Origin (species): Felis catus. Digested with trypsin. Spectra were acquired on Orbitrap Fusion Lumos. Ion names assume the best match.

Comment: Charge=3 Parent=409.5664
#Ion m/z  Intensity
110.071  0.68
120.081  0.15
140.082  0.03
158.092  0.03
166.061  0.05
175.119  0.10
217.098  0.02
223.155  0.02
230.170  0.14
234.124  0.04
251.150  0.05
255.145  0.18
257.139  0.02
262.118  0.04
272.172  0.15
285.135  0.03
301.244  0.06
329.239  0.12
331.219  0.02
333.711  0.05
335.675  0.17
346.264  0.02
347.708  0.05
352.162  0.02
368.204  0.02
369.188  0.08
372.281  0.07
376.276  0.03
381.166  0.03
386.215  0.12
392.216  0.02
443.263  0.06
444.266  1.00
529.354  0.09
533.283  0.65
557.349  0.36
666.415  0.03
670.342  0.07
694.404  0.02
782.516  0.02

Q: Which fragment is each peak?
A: 175.12 y1 | 272.17 y2 | 386.22 y3 | 533.28 y4 | 670.34 y5 | 335.68 y5²⁺ | 392.22 y6²⁺ | 329.24 b1 | 444.27 b2 | 557.35 b3 | 694.40 b4 | 347.71 b4²⁺ | 158.09 y1-NH3 | 255.15 y2-NH3 | 368.20 y3-H2O | 369.19 y3-NH3 | 301.24 a1 | 529.35 a3 | 666.42 a4 | 223.16 internal LH-CO | 234.12 internal FN-CO | 251.15 internal LH | 257.14 internal HF-CO | 262.12 internal FN | 285.14 internal HF | 110.07 imm(H) | 120.08 imm(F) | 230.17 whole tag

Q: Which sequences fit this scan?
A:
1. (tmt)-VDLHFNPR - secure